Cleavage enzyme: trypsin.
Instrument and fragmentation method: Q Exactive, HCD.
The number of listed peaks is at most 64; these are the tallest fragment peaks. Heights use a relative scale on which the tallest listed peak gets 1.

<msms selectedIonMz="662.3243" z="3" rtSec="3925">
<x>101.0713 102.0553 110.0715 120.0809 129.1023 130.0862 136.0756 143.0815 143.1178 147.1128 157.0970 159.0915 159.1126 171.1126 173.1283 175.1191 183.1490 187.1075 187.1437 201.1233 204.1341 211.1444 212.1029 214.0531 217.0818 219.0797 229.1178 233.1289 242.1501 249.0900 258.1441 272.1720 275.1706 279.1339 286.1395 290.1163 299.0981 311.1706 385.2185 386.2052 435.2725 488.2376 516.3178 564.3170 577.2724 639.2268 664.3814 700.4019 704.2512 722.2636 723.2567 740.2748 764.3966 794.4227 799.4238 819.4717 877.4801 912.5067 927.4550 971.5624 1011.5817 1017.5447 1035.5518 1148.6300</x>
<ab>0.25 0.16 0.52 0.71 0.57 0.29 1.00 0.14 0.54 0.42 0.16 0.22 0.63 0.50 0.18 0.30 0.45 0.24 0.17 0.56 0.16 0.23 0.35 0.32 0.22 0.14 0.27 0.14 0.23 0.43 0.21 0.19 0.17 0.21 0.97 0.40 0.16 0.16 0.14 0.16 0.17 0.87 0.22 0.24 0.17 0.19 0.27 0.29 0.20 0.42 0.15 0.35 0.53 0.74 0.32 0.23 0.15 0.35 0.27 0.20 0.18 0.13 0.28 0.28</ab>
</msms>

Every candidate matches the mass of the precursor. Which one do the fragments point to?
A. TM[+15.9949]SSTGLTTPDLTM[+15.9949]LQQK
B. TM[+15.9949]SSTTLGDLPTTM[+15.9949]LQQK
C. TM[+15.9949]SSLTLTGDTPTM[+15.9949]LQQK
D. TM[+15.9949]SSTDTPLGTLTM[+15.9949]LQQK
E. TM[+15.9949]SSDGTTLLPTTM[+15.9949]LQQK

D: TM[+15.9949]SSTDTPLGTLTM[+15.9949]LQQK. Matching the b and y ions to the spectrum gives 6 for A, 5 for B, 5 for C, 10 for D and 5 for E.

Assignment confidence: 0.99
Peak labels: imm. Q = 101.07 | y1-H2O = 129.10 | y1-NH3 = 130.09 | y1 = 147.11 | b2 = 249.09 | y2-NH3 = 258.14 | y2 = 275.17 | y3-H2O = 385.22 | y3-NH3 = 386.21 | y4 = 516.32 | b6 = 639.23 | y6-CH4SO = 700.40 | b7-H2O = 722.26 | b7 = 740.27 | y6 = 764.40 | y7 = 877.48 | y9-H2O = 1017.54 | y9 = 1035.55 | y10 = 1148.63